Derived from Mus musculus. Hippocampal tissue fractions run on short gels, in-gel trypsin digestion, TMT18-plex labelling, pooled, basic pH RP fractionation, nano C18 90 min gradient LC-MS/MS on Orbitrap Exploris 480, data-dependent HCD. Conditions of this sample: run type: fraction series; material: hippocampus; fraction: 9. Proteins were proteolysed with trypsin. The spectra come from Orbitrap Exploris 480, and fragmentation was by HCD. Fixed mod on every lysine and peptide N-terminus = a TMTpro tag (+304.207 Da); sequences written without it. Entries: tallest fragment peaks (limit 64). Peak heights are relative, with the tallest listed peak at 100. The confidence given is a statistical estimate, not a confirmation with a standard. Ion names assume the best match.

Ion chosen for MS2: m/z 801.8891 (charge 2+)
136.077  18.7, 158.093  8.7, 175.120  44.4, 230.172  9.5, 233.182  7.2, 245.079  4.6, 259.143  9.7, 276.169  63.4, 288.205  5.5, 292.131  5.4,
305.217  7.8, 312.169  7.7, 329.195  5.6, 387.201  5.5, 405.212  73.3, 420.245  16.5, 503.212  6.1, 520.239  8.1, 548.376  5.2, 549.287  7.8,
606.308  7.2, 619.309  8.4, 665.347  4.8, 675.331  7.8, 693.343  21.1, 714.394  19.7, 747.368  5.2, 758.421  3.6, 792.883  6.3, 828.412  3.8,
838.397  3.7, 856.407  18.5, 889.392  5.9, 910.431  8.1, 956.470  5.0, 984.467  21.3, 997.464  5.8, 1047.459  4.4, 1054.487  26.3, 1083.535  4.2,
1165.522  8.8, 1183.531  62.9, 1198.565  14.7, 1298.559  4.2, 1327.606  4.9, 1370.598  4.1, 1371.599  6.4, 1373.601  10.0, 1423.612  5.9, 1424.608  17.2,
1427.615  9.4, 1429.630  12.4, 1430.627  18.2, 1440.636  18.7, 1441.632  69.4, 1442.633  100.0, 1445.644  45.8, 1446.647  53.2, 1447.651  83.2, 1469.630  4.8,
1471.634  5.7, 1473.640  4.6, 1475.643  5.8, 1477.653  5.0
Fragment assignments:
136.077 → immonium Y
158.093 → y1-17
175.120 → y1
245.079 → int. DE
259.143 → y2-17
276.169 → y2
292.131 → int. YQ
305.217 → cleaved tag
387.201 → y3-18
405.212 → y3
420.245 → b1
503.212 → y4-17
520.239 → y4
549.287 → b2
606.308 → b3
619.309 → y5
665.347 → a4
675.331 → b4-18
693.343 → b4
747.368 → y6
792.883 → p-18(2+)
828.412 → a5
838.397 → b5-18
856.407 → b5
910.431 → y7
956.470 → a6
984.467 → b6
997.464 → y8
1054.487 → y9
1083.535 → b7
1165.522 → y10-18
1183.531 → y10
1198.565 → b8
1327.606 → b9
ID: DEGSYQVDETR (secure)
Monoisotopic mass: 1601.7494 Da | Matched intensity: 49% | Cleavages seen: 10 of 10